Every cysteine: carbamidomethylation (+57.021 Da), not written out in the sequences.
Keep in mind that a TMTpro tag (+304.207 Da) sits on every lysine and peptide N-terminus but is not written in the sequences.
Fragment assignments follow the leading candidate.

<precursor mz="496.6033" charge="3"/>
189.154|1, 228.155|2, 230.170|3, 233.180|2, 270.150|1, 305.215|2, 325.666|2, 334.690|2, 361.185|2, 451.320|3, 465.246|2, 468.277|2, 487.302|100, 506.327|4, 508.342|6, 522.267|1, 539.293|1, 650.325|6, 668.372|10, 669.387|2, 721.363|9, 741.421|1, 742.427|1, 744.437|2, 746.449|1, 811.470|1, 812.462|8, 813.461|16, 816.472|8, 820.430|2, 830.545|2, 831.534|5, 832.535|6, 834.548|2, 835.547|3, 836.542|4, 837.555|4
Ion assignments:
| m/z | ion |
|---|---|
| 305.215 | tag ion |
| 334.690 | y3^2 |
| 451.320 | y1 |
| 465.246 | b1 |
| 508.342 | y2 |
| 522.267 | b2 |
| 650.325 | b3 |
| 668.372 | y3 |
| 721.363 | b4 |
| 820.430 | b5 |
Plausible peptides: {"CGQAVCGK": "99%"}
Elemental formula: C49[13C]14H108N14[15N]4O18S2; Monoisotopic mass: 1486.7881 Da; Precursor error: -0.1 ppm; Bonds covered: 7 of 7; Protein match: WD repeat and FYVE domain-containing protein 1 (Wdfy1, E9Q4P1); Location: 317-324; Precursor neutral mass: 1486.788 Da

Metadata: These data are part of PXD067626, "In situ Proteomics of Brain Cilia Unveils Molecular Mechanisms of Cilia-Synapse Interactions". Species sampled: Mus musculus. Sample conditions: extract: streptavidin-enriched biotinylated proteins; fraction: fraction 7. Digestion was done with trypsin. MS2 fragmentation method: HCD.